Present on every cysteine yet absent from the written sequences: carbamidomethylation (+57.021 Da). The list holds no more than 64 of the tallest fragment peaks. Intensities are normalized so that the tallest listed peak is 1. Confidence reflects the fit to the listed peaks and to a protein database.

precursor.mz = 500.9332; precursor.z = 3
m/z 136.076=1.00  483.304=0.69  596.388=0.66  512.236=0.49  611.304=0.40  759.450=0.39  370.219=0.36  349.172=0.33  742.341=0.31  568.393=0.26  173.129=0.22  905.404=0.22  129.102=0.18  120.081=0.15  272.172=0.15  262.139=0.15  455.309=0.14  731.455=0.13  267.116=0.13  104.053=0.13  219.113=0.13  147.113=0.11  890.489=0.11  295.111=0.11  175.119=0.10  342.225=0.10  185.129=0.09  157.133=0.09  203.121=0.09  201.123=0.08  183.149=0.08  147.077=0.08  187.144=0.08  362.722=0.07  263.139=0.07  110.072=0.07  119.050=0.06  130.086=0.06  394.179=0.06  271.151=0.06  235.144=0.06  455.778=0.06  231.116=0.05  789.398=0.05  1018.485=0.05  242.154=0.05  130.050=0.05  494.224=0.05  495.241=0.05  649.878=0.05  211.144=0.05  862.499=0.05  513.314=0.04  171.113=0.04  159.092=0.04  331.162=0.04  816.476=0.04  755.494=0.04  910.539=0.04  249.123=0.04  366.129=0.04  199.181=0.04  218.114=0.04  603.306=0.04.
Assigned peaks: 104.05 = immonium M; 129.10 = y1-H2O; 130.09 = y1-NH3; 136.08 = immonium Y; 147.11 = y1; 203.12 = internal-MV-CO; 231.12 = internal-MV; 235.14 = internal-VY-CO; 242.15 = b4++; 262.14 = y2; 263.14 = internal-VY; 267.12 = internal-YM-CO; 271.15 = b2; 295.11 = internal-YM; 331.16 = y3-H2O; 342.23 = a3; 349.17 = y3; 366.13 = internal-YSD; 370.22 = b3; 394.18 = internal-YMV; 455.31 = a4; 483.30 = b4; 494.22 = y4-H2O; 512.24 = y4; 568.39 = a5; 596.39 = b5; 611.30 = y5; 731.46 = a6; 742.34 = y6; 759.45 = b6; 862.50 = a7; 890.49 = b7; 905.40 = y7; 1018.49 = y8
Peptide call: RNVLIYMVYSDK
Confidence in the match: 99%
Modified residues: none; Calculated monoisotopic mass: 1499.7806 Da; Mass error: -1.9 ppm; Share of listed intensity explained: 77%; Cleavages seen: 10 of 11; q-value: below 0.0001; Observed mass: 1499.778 Da; Residues whose order the peaks leave open: R1-N2

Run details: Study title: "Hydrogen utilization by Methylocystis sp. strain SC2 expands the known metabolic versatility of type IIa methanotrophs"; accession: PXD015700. The sample comes from Methylocystis hydrogenophila. Sample details: strain: SC2; material: cells. The digestion used trypsin. Recorded on Q Exactive.